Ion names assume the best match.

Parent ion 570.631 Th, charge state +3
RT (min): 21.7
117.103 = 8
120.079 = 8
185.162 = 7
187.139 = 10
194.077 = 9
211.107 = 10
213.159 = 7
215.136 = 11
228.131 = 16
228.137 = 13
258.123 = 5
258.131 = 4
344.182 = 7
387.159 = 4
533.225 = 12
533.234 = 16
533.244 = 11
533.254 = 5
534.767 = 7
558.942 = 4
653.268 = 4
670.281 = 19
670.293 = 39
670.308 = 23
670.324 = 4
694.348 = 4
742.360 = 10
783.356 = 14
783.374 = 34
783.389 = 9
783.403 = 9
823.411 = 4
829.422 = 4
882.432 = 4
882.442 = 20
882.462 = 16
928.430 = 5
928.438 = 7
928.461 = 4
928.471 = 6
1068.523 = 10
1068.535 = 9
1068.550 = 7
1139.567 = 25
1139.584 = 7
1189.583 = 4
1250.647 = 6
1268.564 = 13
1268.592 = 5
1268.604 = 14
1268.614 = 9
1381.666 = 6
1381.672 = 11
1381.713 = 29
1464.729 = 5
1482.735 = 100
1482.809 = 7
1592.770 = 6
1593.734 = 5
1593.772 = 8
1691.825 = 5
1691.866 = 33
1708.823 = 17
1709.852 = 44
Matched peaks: 533.234 = y5; 670.293 = y6; 783.374 = y7; 882.442 = y8; 1068.523 = y9; 534.767 = y9 2+; 1139.567 = y10; 1268.604 = y11; 1381.672 = y12; 1482.735 = y13; 228.137 = b2; 653.268 = y6-NH3; 1464.729 = y13-H2O; 1592.770 = y14-H2O; 1593.772 = y14-NH3; 211.107 = b2-NH3; 1709.852 = parent; 185.162 = int VI-CO; 213.159 = int VI; 215.136 = int TL; 258.123 = int AW; 344.182 = int TLE
Candidate: VQTLEAWVIHGGRED
Est. probability: 99%
Mods: none
Calculated monoisotopic mass: 1708.8533 Da
Share of listed intensity explained: 51%
Bonds covered: 9 of 14
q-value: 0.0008
From protein: ADP-ribosyl cyclase/cyclic ADP-ribose hydrolase 1 (CD38, P28907)
Location: 235-249
Organism: Homo sapiens
Observed mass: 1708.871 Da
Residues the ladder does not order: V1-Q2, G11-D15

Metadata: The analysed material came from Homo sapiens. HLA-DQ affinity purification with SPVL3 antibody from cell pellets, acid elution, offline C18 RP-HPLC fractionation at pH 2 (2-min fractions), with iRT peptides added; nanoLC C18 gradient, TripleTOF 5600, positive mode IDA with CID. Experimental condition: run type: fraction series; strain: IHW09061; material: HLA-homozygous B lymphoblastoid cells; medium: RPMI with 15% fetal bovine serum and sodium pyruvate; extract: HLA-DQ-bound peptides (SPVL3 antibody affinity eluate); fraction: RP-HPLC fraction 22. The peptides went into the measurement without being digested by a protease. Data acquired on TripleTOF 5600.